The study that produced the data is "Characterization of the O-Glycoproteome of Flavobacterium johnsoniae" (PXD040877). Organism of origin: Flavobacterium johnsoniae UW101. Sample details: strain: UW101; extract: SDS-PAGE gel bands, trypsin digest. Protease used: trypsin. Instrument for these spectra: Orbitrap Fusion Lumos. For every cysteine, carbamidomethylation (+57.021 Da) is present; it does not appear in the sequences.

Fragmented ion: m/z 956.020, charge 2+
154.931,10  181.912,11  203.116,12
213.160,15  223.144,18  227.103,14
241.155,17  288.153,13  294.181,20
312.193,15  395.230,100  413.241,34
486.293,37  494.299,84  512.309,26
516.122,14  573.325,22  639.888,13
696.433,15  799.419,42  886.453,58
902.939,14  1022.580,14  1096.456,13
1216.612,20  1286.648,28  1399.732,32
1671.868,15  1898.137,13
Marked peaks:
- 486.293: y4
- 573.325: y5
- 799.419: y7
- 886.453: y8
- 1286.648: y12
- 1399.732: y13
- 241.155: b2
- 312.193: b3
- 413.241: b4
- 512.309: b5
- 696.433: b7
- 223.144: b2-H2O
- 294.181: b3-H2O
- 395.230: b4-H2O
- 494.299: b5-H2O
- 213.160: a2
- 227.103: internal-PE
Sequence: (+26.02)-ITATVIADTISPESPELK
P(correct): 0.90
Modifications: an acetaldehyde adduct on the N-terminus
Calculated mass: 1910.0248 Da
Explained intensity: 78%
Bonds covered: 10 of 17
Neutral mass: 1910.025 Da